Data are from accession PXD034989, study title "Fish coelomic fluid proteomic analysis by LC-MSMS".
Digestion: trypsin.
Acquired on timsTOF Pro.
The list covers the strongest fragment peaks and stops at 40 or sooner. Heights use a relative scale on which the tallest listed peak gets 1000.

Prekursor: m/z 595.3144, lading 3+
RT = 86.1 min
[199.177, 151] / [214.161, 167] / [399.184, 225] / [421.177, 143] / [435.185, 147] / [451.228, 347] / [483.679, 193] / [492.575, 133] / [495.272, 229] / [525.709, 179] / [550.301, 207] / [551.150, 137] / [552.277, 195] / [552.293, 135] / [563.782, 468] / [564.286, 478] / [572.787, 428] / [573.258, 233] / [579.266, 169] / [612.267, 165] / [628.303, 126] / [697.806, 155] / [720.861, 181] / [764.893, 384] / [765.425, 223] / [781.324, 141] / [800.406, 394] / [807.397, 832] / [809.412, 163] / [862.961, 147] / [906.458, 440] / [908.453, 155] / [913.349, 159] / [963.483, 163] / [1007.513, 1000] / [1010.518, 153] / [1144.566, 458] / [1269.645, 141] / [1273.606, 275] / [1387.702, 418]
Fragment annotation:
m/z 451.228: y3
m/z 550.301: y4
m/z 563.782: y9-H2O^2
m/z 564.286: y9-NH3^2
m/z 572.787: y9^2
m/z 628.303: y10-H2O^2
m/z 720.861: y12-NH3^2
m/z 764.893: y13^2
m/z 800.406: y14^2
m/z 807.397: y6
m/z 906.458: y7
m/z 1007.513: y8
m/z 1144.566: y9
m/z 1273.606: y10
Peptide matches:
1. ALAAAIEHTVEQVFER | confident
Calculated mass: 1782.9264 Da | Precursor mass error: -2.8 ppm | Share of listed intensity explained: 57% | Backbone bonds with an ion: 9 of 15 | Precursor neutral mass: 1782.921 Da | Residues whose order the peaks leave open: A1-L2, A4-I6, E11-Q12, F14-R16